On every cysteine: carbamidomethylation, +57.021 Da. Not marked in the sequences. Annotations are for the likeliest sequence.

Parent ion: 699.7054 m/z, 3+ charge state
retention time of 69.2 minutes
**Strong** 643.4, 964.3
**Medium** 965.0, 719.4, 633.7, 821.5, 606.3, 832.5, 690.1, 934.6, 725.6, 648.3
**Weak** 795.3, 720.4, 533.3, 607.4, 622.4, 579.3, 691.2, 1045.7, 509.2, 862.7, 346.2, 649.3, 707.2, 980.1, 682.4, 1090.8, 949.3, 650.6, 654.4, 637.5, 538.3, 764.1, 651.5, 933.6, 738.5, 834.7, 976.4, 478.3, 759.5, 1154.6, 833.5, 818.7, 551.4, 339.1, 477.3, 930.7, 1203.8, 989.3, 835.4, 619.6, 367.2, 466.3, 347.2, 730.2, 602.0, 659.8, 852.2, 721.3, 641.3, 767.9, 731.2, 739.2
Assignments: {"y4": 533.3, "b6": 622.4, "b12++": 633.7, "y17+++": 643.4, "y5": 648.3, "b13++": 690.1, "y6": 719.4, "y6 M+1": 720.4, "b14++": 725.6, "y13++": 738.5, "b16++": 818.7, "y7": 832.5, "y7 M+1": 833.5, "y17++": 964.3}
Likeliest peptide: AVPQLLSDGRDLLADAWEK
Posterior probability: 99%
PTMs: none; Elemental formula: C93H149N25O30; Mass error: +2.0 ppm; Matched intensity: 57%; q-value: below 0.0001; From protein: HIT family hydrolase (L860_04650, A0A9X5LUA3); Measured neutral mass: 2096.094 Da; Order not shown by the fragments: A1-V2, P3-L6, S7-L12, W17-K19

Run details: Species sampled: Cutibacterium granulosum DSM 20700. Proteolysis: trypsin. Instrument: Orbitrap Fusion Lumos; fragmentation: CID. Expect fragment mass errors of up to 0.5 m/z.